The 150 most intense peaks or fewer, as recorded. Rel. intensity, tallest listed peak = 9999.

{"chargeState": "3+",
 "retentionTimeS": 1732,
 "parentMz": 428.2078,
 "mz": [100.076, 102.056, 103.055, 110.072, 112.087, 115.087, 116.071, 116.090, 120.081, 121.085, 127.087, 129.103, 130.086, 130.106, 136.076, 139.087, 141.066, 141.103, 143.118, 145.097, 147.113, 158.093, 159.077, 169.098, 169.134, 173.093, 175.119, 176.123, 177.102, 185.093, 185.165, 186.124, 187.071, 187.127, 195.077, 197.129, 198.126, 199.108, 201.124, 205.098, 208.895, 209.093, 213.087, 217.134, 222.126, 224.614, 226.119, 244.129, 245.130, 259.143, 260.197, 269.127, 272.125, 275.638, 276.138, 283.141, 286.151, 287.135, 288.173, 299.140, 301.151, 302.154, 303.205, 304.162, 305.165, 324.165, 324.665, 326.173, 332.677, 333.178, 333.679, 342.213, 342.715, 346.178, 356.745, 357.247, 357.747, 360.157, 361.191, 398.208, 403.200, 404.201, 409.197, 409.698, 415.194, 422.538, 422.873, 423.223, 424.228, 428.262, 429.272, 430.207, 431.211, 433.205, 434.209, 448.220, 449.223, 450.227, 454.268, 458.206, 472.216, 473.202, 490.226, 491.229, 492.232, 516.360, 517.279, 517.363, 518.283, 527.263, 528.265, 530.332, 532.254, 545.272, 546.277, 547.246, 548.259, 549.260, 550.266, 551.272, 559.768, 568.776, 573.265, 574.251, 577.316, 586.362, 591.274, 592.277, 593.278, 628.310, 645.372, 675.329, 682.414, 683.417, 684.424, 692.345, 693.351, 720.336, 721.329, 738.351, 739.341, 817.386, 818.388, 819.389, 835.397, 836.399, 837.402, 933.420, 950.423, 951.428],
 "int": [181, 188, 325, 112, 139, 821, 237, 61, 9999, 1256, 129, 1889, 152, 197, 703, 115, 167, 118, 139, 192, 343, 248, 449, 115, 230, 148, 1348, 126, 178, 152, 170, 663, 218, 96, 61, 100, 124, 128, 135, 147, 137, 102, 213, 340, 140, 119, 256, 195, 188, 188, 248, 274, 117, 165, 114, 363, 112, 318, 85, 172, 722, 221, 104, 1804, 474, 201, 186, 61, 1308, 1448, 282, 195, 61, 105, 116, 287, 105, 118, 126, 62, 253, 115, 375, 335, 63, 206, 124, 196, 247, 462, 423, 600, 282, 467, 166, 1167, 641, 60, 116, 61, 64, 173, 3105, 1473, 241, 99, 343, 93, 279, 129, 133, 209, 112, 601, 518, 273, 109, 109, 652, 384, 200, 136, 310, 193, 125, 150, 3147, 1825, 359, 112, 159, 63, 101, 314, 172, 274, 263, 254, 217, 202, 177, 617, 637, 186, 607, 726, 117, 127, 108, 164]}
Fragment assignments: E immonium = 102.056, R-NH3 immonium = 112.087, F immonium = 120.081, F immonium 13C = 121.085, int(TG-H2O) = 141.066, y1-NH3 = 158.093, int(TG) = 159.077, y1 = 175.119, y1 13C = 176.123, a2 = 177.102, int(DP-CO) = 185.093, int(GK) = 186.124, int(GE) = 187.071, int(GK) 13C = 187.127, b2 = 205.098, int(DP) = 213.087, int(PF-CO) = 217.134, b4^2 = 224.614, int(KD) = 244.129, int(PF) = 245.130, y2-H2O = 286.151, y2-NH3 = 287.135, int(GKD) = 301.151, int(GKD) 13C = 302.154, y2 = 304.162, y2 13C = 305.165, int(PFT) = 346.178, int(DPF) = 360.157, int(PFTG) = 403.200, int(PFTG) 13C = 404.201, y7-H2O^2 = 409.197, y7-H2O^2 13C = 409.698, y3-H2O = 415.194, b4-H2O = 430.207, b4-H2O 13C = 431.211, y3 = 433.205, y3 13C = 434.209, b4 = 448.220, b4 13C = 449.223, b4 13C2 = 450.227, y4-H2O = 472.216, y4-NH3 = 473.202, y4 = 490.226, y4 13C = 491.229, y4 13C2 = 492.232, a5 = 517.279, b5-H2O = 527.263, b5 = 545.272, y5-H2O = 573.265, y5-NH3 = 574.251, y5 = 591.274, y5 13C = 592.277, y5 13C2 = 593.278, b6 = 692.345, y6-H2O = 720.336, y7-H2O = 817.386, y7-H2O 13C = 818.388, y7-H2O 13C2 = 819.389, y7 = 835.397, y8 = 950.423
Peptide call: FGKDPFTGEER
Est. probability: 0.99
Modified residues: none | Chemical formula: C57H83N15O19 | Cleavages seen: 9 of 10 | Neutral mass: 1281.602 Da | Residues whose order the peaks leave open: F1-G2

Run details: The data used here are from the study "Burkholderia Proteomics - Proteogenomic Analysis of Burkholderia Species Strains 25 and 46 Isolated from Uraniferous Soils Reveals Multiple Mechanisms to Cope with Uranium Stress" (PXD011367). The sample derives from Burkholderia sp. H5.7(2011). The sample: strain: SRS-46; genome: SAMN08567954; material: cells; treatment: uranyl nitrate; dose: 1000 µM uranium; time: 1 day; medium: 4 M medium with 0.04% yeast extract. Protein digestion was performed with trypsin. The mass spectrometer used for acquisition was Q Exactive.